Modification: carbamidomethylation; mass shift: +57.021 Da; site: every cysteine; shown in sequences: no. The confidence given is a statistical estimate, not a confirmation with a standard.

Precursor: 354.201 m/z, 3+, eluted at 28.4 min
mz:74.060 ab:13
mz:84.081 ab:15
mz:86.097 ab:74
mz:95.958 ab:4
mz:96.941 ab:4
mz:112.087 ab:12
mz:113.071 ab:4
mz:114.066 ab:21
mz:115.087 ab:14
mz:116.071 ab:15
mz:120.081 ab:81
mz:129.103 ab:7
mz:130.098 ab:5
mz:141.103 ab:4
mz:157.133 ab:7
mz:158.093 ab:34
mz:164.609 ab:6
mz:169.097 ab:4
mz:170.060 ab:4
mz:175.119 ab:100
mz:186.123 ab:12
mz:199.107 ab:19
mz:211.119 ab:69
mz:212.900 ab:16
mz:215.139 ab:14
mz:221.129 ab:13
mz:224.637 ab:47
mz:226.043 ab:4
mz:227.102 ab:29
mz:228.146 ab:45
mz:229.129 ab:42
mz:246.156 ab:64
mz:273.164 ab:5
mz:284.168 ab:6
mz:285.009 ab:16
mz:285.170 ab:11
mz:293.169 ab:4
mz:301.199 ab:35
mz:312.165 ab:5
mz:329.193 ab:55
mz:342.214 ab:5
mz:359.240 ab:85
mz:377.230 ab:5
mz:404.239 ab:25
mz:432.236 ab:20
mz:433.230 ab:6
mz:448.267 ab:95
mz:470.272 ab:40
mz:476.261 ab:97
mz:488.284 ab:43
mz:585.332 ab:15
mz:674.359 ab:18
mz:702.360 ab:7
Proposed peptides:
1) ARTFPEIAR (near certain)
Mods: none; Molecular formula: C47H77N15O13; Observed mass: 1059.581 Da
Fragment annotation: imm. T (74.060), imm. L/I (86.097), imm. R-NH3 (112.087), imm. F (120.081), y1-NH3 (158.093), y1 (175.119), internal-PE-CO (199.107), b2-NH3 (211.119), internal-PE (227.102), b2 (228.146), y2-NH3 (229.129), y2 (246.156), y5-H2O^2+ (284.168), y5^2+ (293.169), a3 (301.199), b3-NH3 (312.165), b3 (329.193), y3-NH3 (342.214), y3 (359.240), a4 (448.267), y4-H2O (470.272), b4 (476.261), y4 (488.284), y5 (585.332), a6 (674.359), b6 (702.360)

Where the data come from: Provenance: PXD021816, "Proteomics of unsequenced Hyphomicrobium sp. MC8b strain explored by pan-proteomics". organism=Hyphomicrobium sp. MC8b. Proteins were proteolysed with trypsin. Instrument = Q Exactive HF.